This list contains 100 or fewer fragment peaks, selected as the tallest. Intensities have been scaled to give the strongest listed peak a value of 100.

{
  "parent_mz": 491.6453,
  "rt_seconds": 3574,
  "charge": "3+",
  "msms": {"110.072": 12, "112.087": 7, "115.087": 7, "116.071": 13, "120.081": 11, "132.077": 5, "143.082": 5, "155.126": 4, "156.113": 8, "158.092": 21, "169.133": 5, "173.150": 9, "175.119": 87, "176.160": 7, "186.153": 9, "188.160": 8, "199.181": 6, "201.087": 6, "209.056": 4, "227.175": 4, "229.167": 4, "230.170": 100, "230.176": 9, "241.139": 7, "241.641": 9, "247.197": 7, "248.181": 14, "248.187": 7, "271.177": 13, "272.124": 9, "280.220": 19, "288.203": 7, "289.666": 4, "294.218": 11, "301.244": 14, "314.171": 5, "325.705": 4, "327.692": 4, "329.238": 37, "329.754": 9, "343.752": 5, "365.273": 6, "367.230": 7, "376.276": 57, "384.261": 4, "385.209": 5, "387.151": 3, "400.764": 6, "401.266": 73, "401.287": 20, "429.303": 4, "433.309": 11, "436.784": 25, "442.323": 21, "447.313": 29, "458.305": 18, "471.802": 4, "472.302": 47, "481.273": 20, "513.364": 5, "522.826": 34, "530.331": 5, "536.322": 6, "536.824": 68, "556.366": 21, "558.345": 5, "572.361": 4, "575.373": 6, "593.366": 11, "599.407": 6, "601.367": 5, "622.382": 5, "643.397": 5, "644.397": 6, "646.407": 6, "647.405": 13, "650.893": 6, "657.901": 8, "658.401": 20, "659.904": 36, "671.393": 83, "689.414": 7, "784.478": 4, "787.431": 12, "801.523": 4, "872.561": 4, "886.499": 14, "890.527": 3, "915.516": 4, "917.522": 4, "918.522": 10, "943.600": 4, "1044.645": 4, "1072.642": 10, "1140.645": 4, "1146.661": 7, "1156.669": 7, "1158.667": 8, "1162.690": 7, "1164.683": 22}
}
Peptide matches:
- [TMT6plex]-K[TMT6plex]VDAAELLR [99%]
PTMs: a TMT 6/10/11-plex tag on the N-terminus and a TMT 6/10/11-plex tag on K1
Chemical formula: C60[13C]8H119N15[15N]2O18
Error: +0.9 ppm
Share of listed intensity explained: 42%
Backbone bonds with an ion: 8 of 8
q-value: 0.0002
From protein: Nuclear pore complex protein Nup160 (NUP160, Q12769)
Position in protein: 1331-1339
Measured neutral mass: 1471.914 Da
Fragment ions: 230.170 [intact tag], 175.119 [y1], 401.266 [b3^2], 536.824 [b6^2], 472.302 [b5^2], 436.784 [b4^2], 158.092 [y1-17], 401.287 [y3], 886.499 [y8], 271.177 [y2-17], 787.431 [y7], 294.218 [b1^2], 593.366 [b7^2], 1072.642 [b6], 272.124 [int(AAE)], 288.203 [y2], 112.087 [imm(R-17)], 530.331 [y4], 343.752 [b2^2], 314.171 [int(AEL)], 385.209 [int(AAEL)], 601.367 [y5], 943.600 [b5], 872.561 [b4], 1044.645 [a6], 384.261 [y3-17], 801.523 [b3], 387.151 [int(DAAE)]

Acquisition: Sample from Homo sapiens. Sample conditions: run type: fraction series; material: cells; fraction: 5. Digest: trypsin. Fragmentation was carried out by HCD, with Q Exactive HF as the instrument.